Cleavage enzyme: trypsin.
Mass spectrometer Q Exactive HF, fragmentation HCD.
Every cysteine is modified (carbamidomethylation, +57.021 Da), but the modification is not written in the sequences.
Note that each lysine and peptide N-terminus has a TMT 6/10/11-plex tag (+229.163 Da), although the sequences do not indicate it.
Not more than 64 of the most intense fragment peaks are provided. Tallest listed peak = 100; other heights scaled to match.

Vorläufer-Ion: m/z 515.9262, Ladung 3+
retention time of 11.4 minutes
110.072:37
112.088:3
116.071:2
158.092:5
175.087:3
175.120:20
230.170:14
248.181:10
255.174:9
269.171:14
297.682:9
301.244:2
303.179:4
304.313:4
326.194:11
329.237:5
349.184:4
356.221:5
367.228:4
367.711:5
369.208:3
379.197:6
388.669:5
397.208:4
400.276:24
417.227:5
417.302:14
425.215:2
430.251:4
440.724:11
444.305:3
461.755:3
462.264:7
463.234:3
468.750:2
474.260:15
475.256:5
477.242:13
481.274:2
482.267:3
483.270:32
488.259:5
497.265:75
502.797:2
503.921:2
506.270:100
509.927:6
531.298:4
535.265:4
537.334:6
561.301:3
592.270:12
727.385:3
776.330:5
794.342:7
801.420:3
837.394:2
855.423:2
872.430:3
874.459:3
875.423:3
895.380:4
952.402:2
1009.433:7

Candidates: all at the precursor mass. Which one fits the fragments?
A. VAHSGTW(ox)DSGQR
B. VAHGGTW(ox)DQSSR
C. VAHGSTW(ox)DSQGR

It's B: VAHGGTW(ox)DQSSR. Matched ions (b and y): 7 for A, 15 for B and 8 for C.

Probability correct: 90%
Peak assignments: immonium H 110.072, b2 400.276, y1 175.120, b3(2+) 269.171, cleaved tag 230.170, y4 477.242, y5 592.270, b5(2+) 326.194, b4(2+) 297.682, y9 1009.433, y6 794.342, precursor-H2O(3+) 509.927, b3 537.334, y6-H2O(2+) 388.669, b6-H2O(2+) 367.711, y6-H2O 776.330, b1 329.237, y1-NH3 158.092, b8(2+) 535.265, y7 895.380, y3 349.184, immonium R-NH3 112.088, a1 301.244, b7-H2O(2+) 468.750, y8 952.402